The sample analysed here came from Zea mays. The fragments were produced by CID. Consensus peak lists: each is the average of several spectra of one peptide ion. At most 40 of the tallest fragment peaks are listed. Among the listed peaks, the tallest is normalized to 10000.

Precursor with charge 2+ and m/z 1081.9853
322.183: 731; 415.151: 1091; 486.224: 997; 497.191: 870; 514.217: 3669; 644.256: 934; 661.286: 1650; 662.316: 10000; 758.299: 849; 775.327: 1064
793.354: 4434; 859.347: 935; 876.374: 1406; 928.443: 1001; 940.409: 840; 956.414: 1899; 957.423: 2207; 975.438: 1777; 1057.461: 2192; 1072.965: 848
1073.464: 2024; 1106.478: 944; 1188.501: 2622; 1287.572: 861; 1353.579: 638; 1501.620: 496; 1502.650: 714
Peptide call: NADNVFNTVMTYMPQDFR
Estimated confidence: secure
PTMs: none | Elemental formula: C94H139N25O30S2 | Backbone bonds with an ion: 11 of 17 | Residues whose order the peaks leave open: N1-N4, P14-D16, F17-R18
Ions assigned:
322.183: 731 = y2; 415.151: 1091 = b4; 486.224: 997 = a5; 497.191: 870 = b5-NH3; 514.217: 3669 = b5; 644.256: 934 = b6-NH3; 661.286: 1650 = b6; 662.316: 10000 = y5; 758.299: 849 = b7-NH3; 775.327: 1064 = b7
793.354: 4434 = y6; 859.347: 935 = b8-NH3; 876.374: 1406 = b8; 928.443: 1001 = none; 940.409: 840 = none; 956.414: 1899 = y7; 957.423: 2207 = b9-H2O; 975.438: 1777 = b9; 1057.461: 2192 = y8; 1072.965: 848 = precursor-H2O++
1073.464: 2024 = precursor-NH3++; 1106.478: 944 = b10; 1188.501: 2622 = y9; 1287.572: 861 = y10; 1353.579: 638 = none; 1501.620: 496 = b13; 1502.650: 714 = y12